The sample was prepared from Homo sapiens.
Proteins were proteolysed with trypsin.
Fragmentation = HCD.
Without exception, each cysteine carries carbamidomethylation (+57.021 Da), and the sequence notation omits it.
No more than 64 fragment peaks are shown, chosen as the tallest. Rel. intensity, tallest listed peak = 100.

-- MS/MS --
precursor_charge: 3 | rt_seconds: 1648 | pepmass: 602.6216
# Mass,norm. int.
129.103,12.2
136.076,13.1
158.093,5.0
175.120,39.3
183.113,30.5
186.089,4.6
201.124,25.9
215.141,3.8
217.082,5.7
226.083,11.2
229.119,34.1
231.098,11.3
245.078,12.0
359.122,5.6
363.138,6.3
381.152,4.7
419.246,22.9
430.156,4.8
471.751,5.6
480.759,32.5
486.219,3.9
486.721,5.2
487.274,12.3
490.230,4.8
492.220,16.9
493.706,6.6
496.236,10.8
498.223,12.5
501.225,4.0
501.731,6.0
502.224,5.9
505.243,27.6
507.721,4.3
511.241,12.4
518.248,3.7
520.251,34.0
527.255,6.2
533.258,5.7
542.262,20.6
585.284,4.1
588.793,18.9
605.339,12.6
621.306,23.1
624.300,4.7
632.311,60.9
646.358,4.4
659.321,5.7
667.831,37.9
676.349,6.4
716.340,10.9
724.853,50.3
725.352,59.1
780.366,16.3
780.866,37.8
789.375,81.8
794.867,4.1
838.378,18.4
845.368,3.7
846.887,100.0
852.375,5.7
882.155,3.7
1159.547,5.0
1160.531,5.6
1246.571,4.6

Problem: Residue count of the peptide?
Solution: It contains 15 residues.

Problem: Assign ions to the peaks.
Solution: {"158.093": "y(1)-NH3", "175.120": "y(1)", "186.089": "NA internal", "201.124": "a(2)", "217.082": "SE internal", "229.119": "b(2)", "245.078": "DE internal", "359.122": "DEN internal", "419.246": "y(3)", "430.156": "DENA internal", "471.751": "y(7)-H2O 2+", "480.759": "y(7) 2+", "588.793": "y(9) 2+", "632.311": "y(10) 2+", "659.321": "y(5)-NH3", "667.831": "y(11) 2+", "676.349": "y(5)", "716.340": "y(12)-NH3 2+", "724.853": "y(12) 2+", "725.352": "y(12) 2+ isotope", "780.366": "y(13)-H2O 2+", "780.866": "y(13)-NH3 2+", "789.375": "y(13) 2+", "838.378": "y(14)-NH3 2+", "846.887": "y(14) 2+", "1159.547": "y(9)-NH3"}

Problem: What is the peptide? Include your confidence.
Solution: IDENASSEQRQELMR
Assignment confidence: very high, 99%

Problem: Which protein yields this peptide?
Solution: E1A-binding protein p400 (EP400, Q96L91), residues 1944 to 1958.

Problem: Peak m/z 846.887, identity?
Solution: The peak at m/z 846.887 is assigned to y(14) 2+, which represents the last 14 residues (DENASSEQRQELMR), charge 2+.